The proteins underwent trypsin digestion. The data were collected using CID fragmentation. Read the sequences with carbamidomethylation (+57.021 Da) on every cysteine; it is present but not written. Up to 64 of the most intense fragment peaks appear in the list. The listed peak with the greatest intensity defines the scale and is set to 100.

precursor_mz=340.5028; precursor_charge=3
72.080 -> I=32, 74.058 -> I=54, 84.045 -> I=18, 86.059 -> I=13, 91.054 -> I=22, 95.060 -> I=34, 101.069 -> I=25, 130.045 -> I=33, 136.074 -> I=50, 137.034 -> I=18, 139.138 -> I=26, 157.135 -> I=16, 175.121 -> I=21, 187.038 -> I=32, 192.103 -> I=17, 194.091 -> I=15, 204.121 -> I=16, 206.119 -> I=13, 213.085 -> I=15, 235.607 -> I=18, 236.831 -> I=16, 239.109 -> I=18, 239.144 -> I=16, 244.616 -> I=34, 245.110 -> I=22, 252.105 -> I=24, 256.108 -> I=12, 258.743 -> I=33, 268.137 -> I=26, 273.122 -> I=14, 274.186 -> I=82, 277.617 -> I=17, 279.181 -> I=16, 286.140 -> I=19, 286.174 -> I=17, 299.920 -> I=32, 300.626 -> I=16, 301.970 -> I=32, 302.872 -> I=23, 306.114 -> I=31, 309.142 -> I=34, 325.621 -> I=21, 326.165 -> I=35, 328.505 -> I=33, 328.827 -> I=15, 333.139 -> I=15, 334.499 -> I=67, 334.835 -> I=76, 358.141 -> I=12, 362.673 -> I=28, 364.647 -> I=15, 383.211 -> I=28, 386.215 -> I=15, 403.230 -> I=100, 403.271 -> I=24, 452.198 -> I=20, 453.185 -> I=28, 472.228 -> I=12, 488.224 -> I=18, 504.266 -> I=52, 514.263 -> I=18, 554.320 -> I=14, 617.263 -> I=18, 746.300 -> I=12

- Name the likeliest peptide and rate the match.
  GGHTYTEVR (85%)

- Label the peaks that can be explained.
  {"403.230": "y3+", "274.186": "y2+", "334.835": "prec-H2O+++ isotope", "334.499": "prec-H2O+++", "74.058": "imm T", "504.266": "y4+", "136.074": "imm Y", "309.142": "b6++", "72.080": "imm V", "252.105": "b3+", "175.121": "y1+", "84.045": "imm E-H2O", "617.263": "b6+", "364.647": "b7-H2O++", "746.300": "b7+"}

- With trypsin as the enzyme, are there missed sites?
  No site was missed.

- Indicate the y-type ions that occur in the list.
  y1, y2, y3 and y4.

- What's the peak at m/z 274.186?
  m/z 274.186 is labelled y2+, which refers to the last 2 residues (VR), charge 1+.

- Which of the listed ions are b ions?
  b3, b6 and b7.